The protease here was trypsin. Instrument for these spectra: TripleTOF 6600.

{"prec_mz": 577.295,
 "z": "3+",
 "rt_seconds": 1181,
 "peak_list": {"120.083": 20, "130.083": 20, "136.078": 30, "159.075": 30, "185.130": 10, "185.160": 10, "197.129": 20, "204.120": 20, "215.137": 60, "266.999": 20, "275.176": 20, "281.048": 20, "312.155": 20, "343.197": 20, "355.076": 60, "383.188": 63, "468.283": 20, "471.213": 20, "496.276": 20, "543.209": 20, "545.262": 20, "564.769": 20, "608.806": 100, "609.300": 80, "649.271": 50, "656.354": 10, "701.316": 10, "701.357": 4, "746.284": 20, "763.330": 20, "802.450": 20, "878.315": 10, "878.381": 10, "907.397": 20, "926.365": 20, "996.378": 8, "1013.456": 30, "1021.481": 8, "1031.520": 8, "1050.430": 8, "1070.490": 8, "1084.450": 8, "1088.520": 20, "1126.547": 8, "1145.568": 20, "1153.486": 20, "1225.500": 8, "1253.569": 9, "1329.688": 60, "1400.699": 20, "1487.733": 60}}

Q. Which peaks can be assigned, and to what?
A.
| m/z | ion |
|---|---|
| 608.806 | y13²⁺ |
| 215.137 | a2 |
| 1329.688 | y14 |
| 275.176 | y3 |
| 312.155 | b3-H2O |
| 496.276 | b5-H2O |
| 564.769 | y12-NH3²⁺ |
| 802.450 | y8 |
| 1145.568 | y12 |
| 185.130 | internal AI |
| 1031.520 | y10 |

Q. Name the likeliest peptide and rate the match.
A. ELSAIAGGDNKDANVAGK
Match confidence: 99%

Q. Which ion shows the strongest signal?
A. Peak m/z 608.806 -> y13²⁺: the last 13 residues (AGGDNKDANVAGK), charge 2+.